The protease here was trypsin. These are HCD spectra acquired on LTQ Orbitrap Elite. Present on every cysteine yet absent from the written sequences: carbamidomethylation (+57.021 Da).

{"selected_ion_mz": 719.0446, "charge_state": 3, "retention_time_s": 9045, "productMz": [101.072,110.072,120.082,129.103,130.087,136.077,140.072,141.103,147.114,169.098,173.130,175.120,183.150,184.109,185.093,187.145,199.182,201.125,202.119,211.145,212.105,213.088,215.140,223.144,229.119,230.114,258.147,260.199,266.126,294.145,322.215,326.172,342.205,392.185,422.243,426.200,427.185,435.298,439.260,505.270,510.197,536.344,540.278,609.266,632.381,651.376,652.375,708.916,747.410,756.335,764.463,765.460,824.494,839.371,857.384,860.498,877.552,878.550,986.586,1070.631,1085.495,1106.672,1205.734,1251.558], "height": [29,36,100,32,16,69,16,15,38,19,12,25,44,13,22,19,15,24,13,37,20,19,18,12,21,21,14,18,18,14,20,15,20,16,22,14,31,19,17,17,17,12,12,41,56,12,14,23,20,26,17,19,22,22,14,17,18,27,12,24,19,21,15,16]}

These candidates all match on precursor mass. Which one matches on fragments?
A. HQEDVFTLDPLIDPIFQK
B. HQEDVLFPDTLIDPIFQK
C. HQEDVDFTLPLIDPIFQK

A, sequence HQEDVFTLDPLIDPIFQK.

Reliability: 99%
What each peak is: 101.072 imm(Q) | 110.072 imm(H) | 120.082 imm(F) | 129.103 y1-H2O | 130.087 y1-NH3 | 147.114 y1 | 258.147 y2-NH3 | 266.126 b2 | 326.172 internal LDP | 342.205 internal LID | 422.243 y3 | 439.260 internal LDPL | 510.197 b4 | 609.266 b5 | 632.381 y5 | 747.410 y6 | 756.335 b6 | 839.371 b7-H2O | 857.384 b7 | 860.498 y7 | 1070.631 y9 | 1085.495 b9